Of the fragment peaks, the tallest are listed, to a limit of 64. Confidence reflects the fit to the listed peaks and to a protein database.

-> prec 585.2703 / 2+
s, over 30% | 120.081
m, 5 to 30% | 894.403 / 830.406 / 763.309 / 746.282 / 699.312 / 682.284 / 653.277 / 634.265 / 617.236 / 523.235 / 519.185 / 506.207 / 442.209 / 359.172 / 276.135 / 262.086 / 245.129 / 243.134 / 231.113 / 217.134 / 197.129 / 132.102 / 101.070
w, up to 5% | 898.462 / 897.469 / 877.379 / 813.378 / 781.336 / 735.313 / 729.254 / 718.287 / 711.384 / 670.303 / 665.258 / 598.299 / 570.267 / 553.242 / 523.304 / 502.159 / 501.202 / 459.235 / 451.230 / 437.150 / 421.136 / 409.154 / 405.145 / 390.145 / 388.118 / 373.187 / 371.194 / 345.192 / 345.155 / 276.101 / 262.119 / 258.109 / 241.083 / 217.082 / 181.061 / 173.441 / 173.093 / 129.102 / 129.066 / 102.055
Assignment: GAFPFNM(+15.99)QEL
Estimated confidence: 99%
Not ruled out: none close
Mods: oxidation on M7
Elemental formula: C53H76N12O16S
Theoretical neutral mass: 1168.5223 Da
Precursor mass error: +3.2 ppm
Explained intensity: 68%
Bonds covered: 5 of 9
Protein match: Ankyrin repeat domain-containing protein 40 (ANKRD40, Q6AI12)
Position in protein: 252-261
Neutral mass: 1168.526 Da
Order not fixed by the main ion series: G1-A2, F5-M7, Q8-E9
Annotation: 132.102 y1; 894.403 y7; 129.066 b2; 276.135 b3; 373.187 b4; 781.336 b7; 243.134 y2-H2O; 371.194 y3-H2O; 830.406 y7-CH4SO; 877.379 y7-NH3; 101.070 a2; 345.192 a4; 217.134 internal FP-CO; 245.129 internal FP; 258.109 internal QE; 262.086 internal NM(+15.99); 262.119 internal FN; 276.101 internal M(+15.99)Q; 359.172 internal PFN; 390.145 internal NM(+15.99)Q; 405.145 internal M(+15.99)QE; 409.154 internal FNM(+15.99); 506.207 internal PFNM(+15.99); 519.185 internal NM(+15.99)QE; 634.265 internal PFNM(+15.99)Q; 763.309 internal PFNM(+15.99)QE; 102.055 imm. E; 120.081 imm. F

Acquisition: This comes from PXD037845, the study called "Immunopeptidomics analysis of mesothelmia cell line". Species of origin: Homo sapiens. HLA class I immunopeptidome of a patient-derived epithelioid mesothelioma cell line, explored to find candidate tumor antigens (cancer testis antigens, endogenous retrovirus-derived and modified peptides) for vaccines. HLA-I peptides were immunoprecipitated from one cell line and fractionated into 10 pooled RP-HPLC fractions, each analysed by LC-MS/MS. Enzyme: none (no digestion step). Tandem mass spectra were obtained on Orbitrap Fusion.